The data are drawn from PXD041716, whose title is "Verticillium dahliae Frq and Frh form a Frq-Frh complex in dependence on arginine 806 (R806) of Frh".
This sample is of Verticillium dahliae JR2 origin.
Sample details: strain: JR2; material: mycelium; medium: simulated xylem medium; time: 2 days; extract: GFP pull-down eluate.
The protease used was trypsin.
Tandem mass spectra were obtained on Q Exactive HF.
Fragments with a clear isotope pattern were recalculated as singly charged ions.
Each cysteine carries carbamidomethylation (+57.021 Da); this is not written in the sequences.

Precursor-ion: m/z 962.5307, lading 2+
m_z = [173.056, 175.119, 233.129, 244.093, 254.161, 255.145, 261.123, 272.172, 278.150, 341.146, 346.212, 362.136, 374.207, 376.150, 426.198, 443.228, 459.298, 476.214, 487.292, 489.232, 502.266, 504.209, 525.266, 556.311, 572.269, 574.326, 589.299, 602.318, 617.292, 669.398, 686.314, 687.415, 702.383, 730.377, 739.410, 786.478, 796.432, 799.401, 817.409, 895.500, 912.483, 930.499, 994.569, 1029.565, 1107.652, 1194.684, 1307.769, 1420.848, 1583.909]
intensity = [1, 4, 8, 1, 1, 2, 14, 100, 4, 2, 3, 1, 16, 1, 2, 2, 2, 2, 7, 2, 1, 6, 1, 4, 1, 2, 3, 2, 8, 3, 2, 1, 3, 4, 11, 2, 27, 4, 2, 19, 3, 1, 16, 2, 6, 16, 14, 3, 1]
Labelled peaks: 175.119: y1, 272.172: y2, 739.410: y7, 796.432: y8, 895.500: y9, 994.569: y10, 1107.652: y11, 1194.684: y12, 1307.769: y13, 1420.848: y14, 1583.909: y15, 173.056: b2, 244.093: b3, 341.146: b4, 504.209: b5, 617.292: b6, 730.377: b7, 817.409: b8, 930.499: b9, 1029.565: b10, 254.161: y2-H2O, 255.145: y2-NH3, 799.401: b8-H2O, 912.483: b9-H2O, 476.214: a5, 589.299: a6, 702.383: a7, 233.129: internal-PY-CO, 261.123: internal-PY, 374.207: internal-PYI, 487.292: internal-PYIL, 574.326: internal-PYILS
Call: DGAPYILSLVVGPALADPR
Estimated confidence: 99%
Modified residues: none | Precursor mass error: +0.1 ppm | Cleavages seen: 13 of 18 | Species: Verticillium dahliae | Residues whose order the peaks leave open: D1-G2, P13-D17